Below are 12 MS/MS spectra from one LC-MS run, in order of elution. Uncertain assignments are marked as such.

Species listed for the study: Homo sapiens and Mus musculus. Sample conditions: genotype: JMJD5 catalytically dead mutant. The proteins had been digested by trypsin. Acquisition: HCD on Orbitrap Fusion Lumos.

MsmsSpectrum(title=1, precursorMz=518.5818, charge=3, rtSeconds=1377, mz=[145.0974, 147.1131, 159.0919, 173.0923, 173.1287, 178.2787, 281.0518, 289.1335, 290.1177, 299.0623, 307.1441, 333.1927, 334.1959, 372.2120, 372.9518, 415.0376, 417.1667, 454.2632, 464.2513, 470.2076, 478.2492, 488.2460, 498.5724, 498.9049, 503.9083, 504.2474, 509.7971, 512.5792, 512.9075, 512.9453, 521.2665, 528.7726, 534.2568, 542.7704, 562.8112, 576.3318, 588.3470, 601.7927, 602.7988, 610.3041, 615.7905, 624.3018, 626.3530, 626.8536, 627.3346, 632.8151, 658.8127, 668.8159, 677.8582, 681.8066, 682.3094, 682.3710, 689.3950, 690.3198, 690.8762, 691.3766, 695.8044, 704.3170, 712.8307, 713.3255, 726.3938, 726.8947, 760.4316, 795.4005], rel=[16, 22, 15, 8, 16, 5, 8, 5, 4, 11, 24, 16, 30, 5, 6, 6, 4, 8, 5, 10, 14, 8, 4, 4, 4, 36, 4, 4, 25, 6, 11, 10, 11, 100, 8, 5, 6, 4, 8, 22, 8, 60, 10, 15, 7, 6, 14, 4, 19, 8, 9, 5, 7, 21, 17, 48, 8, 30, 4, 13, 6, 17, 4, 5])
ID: (carb)-RGC(cam)PRTALEYC(cam)K [very weak]
Peak annotations:
147.1131 y1
307.1441 y2
470.2076 y3
417.1667 b3
478.2492 b8++
542.7704 b9++
624.3018 b10++
704.3170 b11++
289.1335 y2-H2O
290.1177 y2-NH3
668.8159 y11-H2O++
534.2568 b9-NH3++
615.7905 b10-NH3++
695.8044 b11-NH3++
512.5792 parent-H2O+++
512.9075 parent-NH3+++

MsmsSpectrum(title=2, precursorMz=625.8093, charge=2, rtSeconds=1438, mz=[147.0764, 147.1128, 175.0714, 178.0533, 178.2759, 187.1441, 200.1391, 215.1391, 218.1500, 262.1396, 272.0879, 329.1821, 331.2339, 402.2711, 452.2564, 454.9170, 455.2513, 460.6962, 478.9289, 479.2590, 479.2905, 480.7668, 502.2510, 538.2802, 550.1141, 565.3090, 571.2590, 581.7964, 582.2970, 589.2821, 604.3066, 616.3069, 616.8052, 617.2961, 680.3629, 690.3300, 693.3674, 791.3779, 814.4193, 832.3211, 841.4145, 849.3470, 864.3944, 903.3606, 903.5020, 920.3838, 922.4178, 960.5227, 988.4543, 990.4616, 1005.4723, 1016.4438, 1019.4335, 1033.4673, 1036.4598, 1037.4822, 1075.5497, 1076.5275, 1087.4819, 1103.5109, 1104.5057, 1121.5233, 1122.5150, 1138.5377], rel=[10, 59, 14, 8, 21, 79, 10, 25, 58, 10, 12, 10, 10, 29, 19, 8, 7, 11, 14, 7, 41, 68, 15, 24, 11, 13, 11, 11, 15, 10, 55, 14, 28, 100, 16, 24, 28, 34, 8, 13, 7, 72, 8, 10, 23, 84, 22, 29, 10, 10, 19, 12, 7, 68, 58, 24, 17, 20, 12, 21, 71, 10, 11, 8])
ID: (carb)-NRQEYDALAK [moderate]
Peak annotations:
147.1128 y1
218.1500 y2
331.2339 y3
402.2711 y4
680.3629 y6
571.2590 b4
849.3470 b6
920.3838 b7
460.6962 b7++
1033.4673 b8
1104.5057 b9
200.1391 y2-H2O
1075.5497 y9-H2O
1076.5275 y9-NH3
538.2802 y9-H2O++
832.3211 b6-NH3
903.3606 b7-NH3
1016.4438 b8-NH3
1087.4819 b9-NH3
1005.4723 a8
616.8052 parent-H2O++
617.2961 parent-NH3++

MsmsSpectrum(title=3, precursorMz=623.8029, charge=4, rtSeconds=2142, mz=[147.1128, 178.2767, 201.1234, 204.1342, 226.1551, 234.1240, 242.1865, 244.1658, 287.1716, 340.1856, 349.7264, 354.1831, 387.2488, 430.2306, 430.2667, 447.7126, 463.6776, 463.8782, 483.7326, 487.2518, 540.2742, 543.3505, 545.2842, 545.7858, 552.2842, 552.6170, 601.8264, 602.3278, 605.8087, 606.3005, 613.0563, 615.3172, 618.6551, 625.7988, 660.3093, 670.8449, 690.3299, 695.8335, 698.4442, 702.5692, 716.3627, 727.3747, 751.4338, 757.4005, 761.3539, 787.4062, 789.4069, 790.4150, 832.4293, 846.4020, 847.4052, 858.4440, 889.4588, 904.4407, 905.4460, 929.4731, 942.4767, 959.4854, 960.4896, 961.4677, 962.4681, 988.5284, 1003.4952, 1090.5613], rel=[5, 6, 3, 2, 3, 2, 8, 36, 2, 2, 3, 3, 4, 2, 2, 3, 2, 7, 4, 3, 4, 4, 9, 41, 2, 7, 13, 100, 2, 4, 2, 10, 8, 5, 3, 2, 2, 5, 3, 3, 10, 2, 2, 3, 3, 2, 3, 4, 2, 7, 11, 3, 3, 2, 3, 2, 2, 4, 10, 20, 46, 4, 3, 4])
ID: unassigned

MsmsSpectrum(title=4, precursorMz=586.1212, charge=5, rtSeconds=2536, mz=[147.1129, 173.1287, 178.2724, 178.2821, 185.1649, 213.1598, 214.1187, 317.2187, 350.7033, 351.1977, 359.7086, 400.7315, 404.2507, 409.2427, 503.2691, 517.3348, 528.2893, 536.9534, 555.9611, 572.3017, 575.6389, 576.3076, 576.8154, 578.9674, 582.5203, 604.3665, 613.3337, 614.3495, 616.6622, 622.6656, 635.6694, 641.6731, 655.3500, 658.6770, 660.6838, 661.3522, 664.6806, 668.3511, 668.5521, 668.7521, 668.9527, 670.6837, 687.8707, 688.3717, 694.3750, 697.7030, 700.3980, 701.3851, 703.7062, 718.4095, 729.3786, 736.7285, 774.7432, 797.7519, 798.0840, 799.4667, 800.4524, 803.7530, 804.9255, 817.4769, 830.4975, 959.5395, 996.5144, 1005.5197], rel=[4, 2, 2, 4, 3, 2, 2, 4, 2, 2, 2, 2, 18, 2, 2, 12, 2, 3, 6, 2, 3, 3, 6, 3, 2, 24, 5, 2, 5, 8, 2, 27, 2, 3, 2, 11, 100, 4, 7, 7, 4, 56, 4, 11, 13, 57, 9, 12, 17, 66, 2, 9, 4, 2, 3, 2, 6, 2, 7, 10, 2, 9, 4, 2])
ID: ERSTSLSALVRSSPHGSLGSVVNSLSGLK via the M+1 peak [strong]
Peak annotations:
147.1129 y1
317.2187 y3
404.2507 y4
517.3348 y5
604.3665 y6
718.4095 y7
359.7086 y7++
817.4769 y8
409.2427 y8++
687.8707 b13++
804.9255 b15++
536.9534 b15+++
555.9611 b16+++
622.6656 b18+++
641.6731 b19+++
1005.5197 b20++
670.6837 b20+++
703.7062 b21+++
736.7285 b22+++
774.7432 b23+++
803.7530 b24+++
700.3980 y7-H2O
701.3851 y7-NH3
350.7033 y7-H2O++
351.1977 y7-NH3++
799.4667 y8-H2O
800.4524 y8-NH3
400.7315 y8-NH3++
996.5144 b20-H2O++
582.5203 parent-NH3^5
185.1649 int. LV-CO
213.1598 int. LV
214.1187 int. VN
688.3717 b13++ iso1

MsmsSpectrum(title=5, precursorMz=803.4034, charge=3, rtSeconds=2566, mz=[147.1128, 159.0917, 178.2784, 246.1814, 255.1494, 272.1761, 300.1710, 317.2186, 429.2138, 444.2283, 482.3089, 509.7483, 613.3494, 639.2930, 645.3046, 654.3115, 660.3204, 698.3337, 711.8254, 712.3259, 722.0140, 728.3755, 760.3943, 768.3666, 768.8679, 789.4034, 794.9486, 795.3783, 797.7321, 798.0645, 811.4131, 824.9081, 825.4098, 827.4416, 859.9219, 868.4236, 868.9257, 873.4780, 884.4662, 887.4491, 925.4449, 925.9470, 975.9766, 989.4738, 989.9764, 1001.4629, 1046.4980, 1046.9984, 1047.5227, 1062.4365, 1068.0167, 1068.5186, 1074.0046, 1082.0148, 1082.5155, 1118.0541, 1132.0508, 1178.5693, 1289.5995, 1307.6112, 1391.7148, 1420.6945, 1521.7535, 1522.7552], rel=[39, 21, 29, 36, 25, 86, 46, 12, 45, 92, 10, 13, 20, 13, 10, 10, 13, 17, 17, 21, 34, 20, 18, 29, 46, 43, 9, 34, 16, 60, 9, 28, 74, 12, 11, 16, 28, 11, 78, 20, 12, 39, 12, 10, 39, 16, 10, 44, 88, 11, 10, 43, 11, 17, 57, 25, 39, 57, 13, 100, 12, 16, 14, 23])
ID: (carb)-VGRYRPDMPC(cam)FLLSNQNAVK [weak]
Peak annotations:
147.1128 y1
246.1814 y2
317.2186 y3
760.3943 y7
873.4780 y8
1521.7535 y13
887.4491 b7
444.2283 b7++
509.7483 b8++
711.8254 b11++
768.3666 b12++
824.9081 b13++
868.4236 b14++
925.4449 b15++
989.4738 b16++
1046.4980 b17++
1082.0148 b18++
1001.4629 b8-NH3
797.7321 parent-NH3+++
712.3259 b11++ iso1
768.8679 b12++ iso1
868.9257 b14++ iso1
1522.7552 y13 iso1

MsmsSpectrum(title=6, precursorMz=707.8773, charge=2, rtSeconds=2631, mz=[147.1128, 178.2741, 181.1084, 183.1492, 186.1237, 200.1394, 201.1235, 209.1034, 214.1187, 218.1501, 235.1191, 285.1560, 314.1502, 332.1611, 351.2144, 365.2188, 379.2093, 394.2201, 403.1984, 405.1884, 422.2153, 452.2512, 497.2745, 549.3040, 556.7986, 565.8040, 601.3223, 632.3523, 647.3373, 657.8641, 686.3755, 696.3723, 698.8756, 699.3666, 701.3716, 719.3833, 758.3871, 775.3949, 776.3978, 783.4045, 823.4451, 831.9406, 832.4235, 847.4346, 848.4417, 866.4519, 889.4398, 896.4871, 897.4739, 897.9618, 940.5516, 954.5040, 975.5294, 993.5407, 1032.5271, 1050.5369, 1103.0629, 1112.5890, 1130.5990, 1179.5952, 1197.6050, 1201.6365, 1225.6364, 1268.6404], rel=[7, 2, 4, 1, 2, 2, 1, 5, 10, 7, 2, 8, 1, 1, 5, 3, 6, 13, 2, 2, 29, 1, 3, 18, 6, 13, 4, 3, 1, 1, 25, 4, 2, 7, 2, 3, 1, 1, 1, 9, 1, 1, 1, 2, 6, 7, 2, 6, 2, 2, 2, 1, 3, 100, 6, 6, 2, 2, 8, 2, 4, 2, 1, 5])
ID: (carb)-GIAHPISFPSFAK [strong]
Peak annotations:
147.1128 y1
218.1501 y2
365.2188 y3
452.2512 y4
549.3040 y5
696.3723 y6
783.4045 y7
896.4871 y8
993.5407 y9
497.2745 y9++
1130.5990 y10
565.8040 y10++
1201.6365 y11
601.3223 y11++
657.8641 y12++
214.1187 b2
285.1560 b3
422.2153 b4
632.3523 b6
719.3833 b7
866.4519 b8
1050.5369 b10
1197.6050 b11
1268.6404 b12
200.1394 y2-H2O
201.1235 y2-NH3
975.5294 y9-H2O
1112.5890 y10-H2O
556.7986 y10-H2O++
701.3716 b7-H2O
848.4417 b8-H2O
1032.5271 b10-H2O
1179.5952 b11-H2O
186.1237 a2
394.2201 a4
698.8756 parent-H2O++
699.3666 parent-NH3++
181.1084 int. AH-CO
209.1034 int. AH
235.1191 int. HP
314.1502 int. SFP-H2O
332.1611 int. SFP
403.1984 int. PSFA

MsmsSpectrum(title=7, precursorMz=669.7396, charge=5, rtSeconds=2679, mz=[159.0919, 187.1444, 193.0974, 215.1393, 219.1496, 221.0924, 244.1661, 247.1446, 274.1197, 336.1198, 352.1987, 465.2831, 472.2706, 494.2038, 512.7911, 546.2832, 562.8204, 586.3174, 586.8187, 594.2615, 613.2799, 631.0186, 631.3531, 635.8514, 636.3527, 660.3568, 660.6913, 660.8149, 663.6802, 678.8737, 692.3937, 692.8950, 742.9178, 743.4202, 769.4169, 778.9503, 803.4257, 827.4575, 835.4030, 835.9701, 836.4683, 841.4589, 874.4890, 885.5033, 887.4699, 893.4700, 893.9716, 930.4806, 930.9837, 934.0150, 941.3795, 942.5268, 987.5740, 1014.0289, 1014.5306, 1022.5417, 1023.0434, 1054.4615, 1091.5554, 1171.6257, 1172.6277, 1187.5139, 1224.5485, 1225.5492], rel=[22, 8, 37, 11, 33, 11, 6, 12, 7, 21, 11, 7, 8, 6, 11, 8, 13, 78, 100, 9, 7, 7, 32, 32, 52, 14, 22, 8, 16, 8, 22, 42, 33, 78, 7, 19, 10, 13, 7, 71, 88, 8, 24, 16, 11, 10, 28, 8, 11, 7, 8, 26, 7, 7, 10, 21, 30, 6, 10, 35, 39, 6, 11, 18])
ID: VFETEHGVC(cam)QLC(cam)NVNAQELFLRLRDAPK via the M+1 peak [strong]
Peak annotations:
244.1661 y2
778.9503 y13++
835.9701 y14++
885.5033 y15++
942.5268 y16++
1022.5417 y17++
247.1446 b2
1187.5139 b10
594.2615 b10++
827.4575 y14-NH3++
934.0150 y16-NH3++
1014.0289 y17-NH3++
219.1496 a2
836.4683 y14++ iso1
1014.5306 y17-NH3++ iso1
1023.0434 y17++ iso1

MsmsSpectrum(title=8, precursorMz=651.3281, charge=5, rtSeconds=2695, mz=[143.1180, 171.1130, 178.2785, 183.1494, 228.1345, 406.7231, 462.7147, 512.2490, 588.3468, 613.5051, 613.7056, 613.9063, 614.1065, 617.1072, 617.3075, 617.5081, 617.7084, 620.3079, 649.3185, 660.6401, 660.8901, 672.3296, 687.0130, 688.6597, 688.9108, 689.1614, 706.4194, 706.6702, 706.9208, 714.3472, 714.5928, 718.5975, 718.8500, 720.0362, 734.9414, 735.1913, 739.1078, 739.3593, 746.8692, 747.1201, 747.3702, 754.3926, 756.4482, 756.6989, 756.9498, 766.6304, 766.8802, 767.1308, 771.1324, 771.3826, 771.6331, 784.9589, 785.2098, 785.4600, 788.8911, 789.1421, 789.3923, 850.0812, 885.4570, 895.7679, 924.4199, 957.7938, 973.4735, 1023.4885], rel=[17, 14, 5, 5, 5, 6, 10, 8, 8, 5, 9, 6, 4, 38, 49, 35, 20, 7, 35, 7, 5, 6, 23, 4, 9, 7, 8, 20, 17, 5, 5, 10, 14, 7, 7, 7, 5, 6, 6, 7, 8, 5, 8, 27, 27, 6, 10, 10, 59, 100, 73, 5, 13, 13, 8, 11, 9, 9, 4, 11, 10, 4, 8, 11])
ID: VAPLWHSSSEVISMADRTLETESHGLDRK via the M+1 peak [strong]
Peak annotations:
588.3468 y5
406.7231 y7++
620.3079 y16+++
973.4735 y17++
649.3185 y17+++
687.0130 y18+++
720.0362 y19+++
850.0812 y23+++
895.7679 y24+++
957.7938 y25+++
617.1072 y27^5
171.1130 b2
789.3923 b15-H2O++
143.1180 a2
617.3075 y27^5 iso1
617.5081 y27^5 iso2
617.7084 y27^5 iso3

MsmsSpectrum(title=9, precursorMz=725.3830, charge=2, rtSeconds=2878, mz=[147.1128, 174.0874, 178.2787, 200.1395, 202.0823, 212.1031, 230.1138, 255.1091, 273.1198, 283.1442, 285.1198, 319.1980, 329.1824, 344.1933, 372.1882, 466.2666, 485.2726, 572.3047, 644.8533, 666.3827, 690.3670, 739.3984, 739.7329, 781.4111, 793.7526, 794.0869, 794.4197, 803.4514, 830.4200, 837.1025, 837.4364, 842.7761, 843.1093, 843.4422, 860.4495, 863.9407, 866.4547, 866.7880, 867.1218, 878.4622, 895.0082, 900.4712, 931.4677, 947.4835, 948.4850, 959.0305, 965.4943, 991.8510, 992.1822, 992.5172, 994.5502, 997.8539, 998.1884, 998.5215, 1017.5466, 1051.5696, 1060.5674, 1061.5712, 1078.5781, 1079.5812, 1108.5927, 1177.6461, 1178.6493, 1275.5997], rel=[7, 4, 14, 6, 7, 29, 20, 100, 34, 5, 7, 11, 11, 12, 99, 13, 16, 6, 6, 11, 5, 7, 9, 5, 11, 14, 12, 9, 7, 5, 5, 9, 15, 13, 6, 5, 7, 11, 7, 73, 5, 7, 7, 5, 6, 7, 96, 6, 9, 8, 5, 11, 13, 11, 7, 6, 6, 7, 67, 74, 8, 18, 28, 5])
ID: (carb)-TQVLSPDSLFTAK [strong]
Peak annotations:
147.1128 y1
319.1980 y3
466.2666 y4
666.3827 y6
781.4111 y7
878.4622 y8
965.4943 y9
1078.5781 y10
1177.6461 y11
273.1198 b2
372.1882 b3
485.2726 b4
572.3047 b5
200.1395 y2-H2O
860.4495 y8-H2O
947.4835 y9-H2O
1060.5674 y10-H2O
255.1091 b2-H2O
344.1933 a3
948.4850 y9-H2O iso1
1061.5712 y10-H2O iso1
1079.5812 y10 iso1

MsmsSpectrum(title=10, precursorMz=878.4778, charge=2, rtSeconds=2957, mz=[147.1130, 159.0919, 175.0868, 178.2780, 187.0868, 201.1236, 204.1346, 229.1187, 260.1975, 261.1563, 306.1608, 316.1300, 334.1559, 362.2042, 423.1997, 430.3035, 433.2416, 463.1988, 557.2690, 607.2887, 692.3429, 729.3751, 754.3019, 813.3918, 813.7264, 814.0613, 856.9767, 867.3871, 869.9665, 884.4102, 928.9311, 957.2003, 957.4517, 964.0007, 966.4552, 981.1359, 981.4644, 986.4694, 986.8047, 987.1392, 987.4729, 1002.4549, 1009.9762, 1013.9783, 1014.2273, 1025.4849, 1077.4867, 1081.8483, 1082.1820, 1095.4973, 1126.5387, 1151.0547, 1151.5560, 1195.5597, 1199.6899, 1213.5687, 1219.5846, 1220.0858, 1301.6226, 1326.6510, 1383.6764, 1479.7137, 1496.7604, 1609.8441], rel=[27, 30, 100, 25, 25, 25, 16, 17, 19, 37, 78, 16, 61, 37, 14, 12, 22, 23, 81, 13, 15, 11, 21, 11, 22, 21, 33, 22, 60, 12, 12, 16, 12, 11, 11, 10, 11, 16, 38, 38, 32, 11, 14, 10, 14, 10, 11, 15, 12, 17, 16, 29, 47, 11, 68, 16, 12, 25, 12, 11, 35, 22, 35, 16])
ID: no confident match

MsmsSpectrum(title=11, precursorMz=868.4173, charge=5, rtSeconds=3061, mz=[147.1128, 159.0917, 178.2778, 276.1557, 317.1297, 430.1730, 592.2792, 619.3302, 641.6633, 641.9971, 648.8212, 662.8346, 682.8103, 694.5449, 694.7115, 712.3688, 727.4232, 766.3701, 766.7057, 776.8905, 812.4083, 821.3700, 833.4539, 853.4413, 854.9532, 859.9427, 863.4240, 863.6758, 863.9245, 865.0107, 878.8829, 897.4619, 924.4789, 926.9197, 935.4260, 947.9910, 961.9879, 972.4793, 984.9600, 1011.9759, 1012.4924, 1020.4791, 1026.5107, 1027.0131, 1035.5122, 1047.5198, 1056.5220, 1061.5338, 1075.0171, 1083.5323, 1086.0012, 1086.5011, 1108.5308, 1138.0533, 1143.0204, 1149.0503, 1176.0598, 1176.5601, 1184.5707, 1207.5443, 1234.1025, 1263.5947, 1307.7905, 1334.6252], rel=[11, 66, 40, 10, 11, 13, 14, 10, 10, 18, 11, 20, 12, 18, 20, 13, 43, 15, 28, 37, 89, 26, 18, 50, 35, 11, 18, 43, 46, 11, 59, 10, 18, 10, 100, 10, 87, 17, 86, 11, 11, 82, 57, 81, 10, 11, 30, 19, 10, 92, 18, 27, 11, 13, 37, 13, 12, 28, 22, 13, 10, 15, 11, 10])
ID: GEVRPELGSRQDVEALWENMAVIDC(cam)FASDHAPHTLEEK via the M+2 peak [very strong]
Peak annotations:
147.1128 y1
276.1557 y2
619.3302 y5
853.4413 y7
924.4789 y8
1061.5338 y9
1176.5601 y10
1263.5947 y11
1334.6252 y12
821.3700 y14++
878.8829 y15++
935.4260 y16++
984.9600 y17++
1020.4791 y18++
1086.0012 y19++
1143.0204 y20++
1207.5443 y21++
662.8346 b12++
712.3688 b13++
776.8905 b14++
812.4083 b15++
961.9879 b17++
641.6633 b17+++
1026.5107 b18++
1083.5323 b19++
1149.0503 b20++
766.3701 b20+++
1184.5707 b21++
1234.1025 b22++
926.9197 y16-NH3++
859.9427 b16-H2O++
1075.0171 b19-NH3++
1176.0598 b21-NH3++
317.1297 int. NMA
430.1730 int. WEN
159.0917 imm. W
641.9971 b17+++ iso1
766.7057 b20+++ iso1
1027.0131 b18++ iso1
1086.5011 y19++ iso1

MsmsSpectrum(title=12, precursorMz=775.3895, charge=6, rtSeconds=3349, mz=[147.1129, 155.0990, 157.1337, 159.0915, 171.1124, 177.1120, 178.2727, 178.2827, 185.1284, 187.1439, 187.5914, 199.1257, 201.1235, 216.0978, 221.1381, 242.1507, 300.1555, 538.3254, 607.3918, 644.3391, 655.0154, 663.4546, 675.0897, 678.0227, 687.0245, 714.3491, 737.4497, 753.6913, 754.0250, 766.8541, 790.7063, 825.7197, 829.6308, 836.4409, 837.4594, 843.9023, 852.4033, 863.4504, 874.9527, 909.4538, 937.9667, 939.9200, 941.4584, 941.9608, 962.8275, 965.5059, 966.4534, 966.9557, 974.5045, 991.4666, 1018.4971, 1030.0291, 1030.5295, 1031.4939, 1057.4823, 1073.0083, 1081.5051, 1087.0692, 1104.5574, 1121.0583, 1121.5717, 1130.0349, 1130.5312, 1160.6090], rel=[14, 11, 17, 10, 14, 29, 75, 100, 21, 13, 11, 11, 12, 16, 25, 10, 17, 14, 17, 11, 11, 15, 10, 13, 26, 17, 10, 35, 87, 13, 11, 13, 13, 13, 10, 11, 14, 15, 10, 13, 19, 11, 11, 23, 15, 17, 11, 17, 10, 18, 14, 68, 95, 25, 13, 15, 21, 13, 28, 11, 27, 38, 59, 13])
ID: LADIIHHWNANRLDLFEISQPTEDLEFHGVMRFYFQDK via the M+2 peak [strong]
Peak annotations:
147.1129 y1
714.3491 y11++
852.4033 y13++
966.4534 y15++
1081.5051 y17++
1130.0349 y18++
753.6913 y18+++
185.1284 b2
300.1555 b3
965.5059 b16++
1030.0291 b17++
687.0245 b17+++
1121.5717 b19-NH3++
157.1337 a2
159.0915 imm. W
754.0250 y18+++ iso1
966.9557 y15++ iso1
1030.5295 b17++ iso1
1130.5312 y18++ iso1